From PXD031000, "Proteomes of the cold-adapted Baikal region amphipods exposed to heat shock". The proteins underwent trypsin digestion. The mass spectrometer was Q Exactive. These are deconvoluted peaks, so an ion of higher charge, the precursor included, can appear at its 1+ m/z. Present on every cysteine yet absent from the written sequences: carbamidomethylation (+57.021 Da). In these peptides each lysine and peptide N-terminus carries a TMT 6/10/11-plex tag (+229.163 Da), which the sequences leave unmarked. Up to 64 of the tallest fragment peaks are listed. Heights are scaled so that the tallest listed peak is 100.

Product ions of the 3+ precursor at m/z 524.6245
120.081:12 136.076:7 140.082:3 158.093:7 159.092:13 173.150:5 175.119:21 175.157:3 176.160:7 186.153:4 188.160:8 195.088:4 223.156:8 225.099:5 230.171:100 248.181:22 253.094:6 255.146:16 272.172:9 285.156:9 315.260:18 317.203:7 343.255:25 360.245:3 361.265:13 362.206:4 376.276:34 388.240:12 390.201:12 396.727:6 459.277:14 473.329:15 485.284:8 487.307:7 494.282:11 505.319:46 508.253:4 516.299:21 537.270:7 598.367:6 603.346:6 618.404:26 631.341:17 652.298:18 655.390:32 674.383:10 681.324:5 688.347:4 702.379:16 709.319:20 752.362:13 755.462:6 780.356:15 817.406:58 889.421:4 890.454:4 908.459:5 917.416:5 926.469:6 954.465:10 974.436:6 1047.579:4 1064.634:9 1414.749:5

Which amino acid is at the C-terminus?
Lysine, K.

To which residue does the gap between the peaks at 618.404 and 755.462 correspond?
The gap comes to 137.058. The residue that fits is histidine (H), residue mass 137.059.

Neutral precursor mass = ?
1570.852 Da, where the mass equals 3 times (m/z − 1.00728).

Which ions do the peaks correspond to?
376.276,y1
505.319,y2
618.404,y3
755.462,y4
317.203,b1
388.240,b2
459.277,b3
516.299,b4
702.379,b5
817.406,b6
954.465,b7
487.307,y2-H2O
360.245,a2
674.383,a5
926.469,a7
159.092,W immonium
230.171,cleaved tag

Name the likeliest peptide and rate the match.
SAAGWDHIEK
Confidence in the match: confident

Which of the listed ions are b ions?
b1, b2, b3, b4, b5, b6 and b7.

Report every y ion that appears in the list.
y1, y2, y3 and y4.

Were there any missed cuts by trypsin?
No.

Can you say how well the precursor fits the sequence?
Error in ppm: +0.5 (calculated m/z 524.6243).